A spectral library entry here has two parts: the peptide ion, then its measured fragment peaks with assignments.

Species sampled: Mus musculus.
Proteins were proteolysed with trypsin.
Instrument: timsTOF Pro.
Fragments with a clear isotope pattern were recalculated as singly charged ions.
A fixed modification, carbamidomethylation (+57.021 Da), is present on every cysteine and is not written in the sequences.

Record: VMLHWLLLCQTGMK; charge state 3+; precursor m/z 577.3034
231.116 20 b2+
362.658 33 y6++
419.204 42 y7++
434.267 19
452.892 18
481.256 31 b4+
530.275 21
547.253 33 y5-NH3+
550.319 29
564.282 97 y5+
569.812 39
573.007 21
579.639 39
581.269 26
583.807 30 b9++
629.797 19
639.336 20 b10-NH3++
667.339 20 b5+
679.816 25
689.848 22 b11-NH3++
694.353 47
708.531 20
724.313 544 y6+
726.305 25
780.422 168 b6+
783.426 24
794.435 73
837.398 350 y7+
865.509 26 a7+
893.507 410 b7+
895.501 71
950.480 105 y8+
1006.603 19 b8+
1007.589 35
1008.593 59
1424.789 20
1499.786 191 y12+
1570.761 27
1631.836 168
1729.891 999 p+
Conf.: almost certain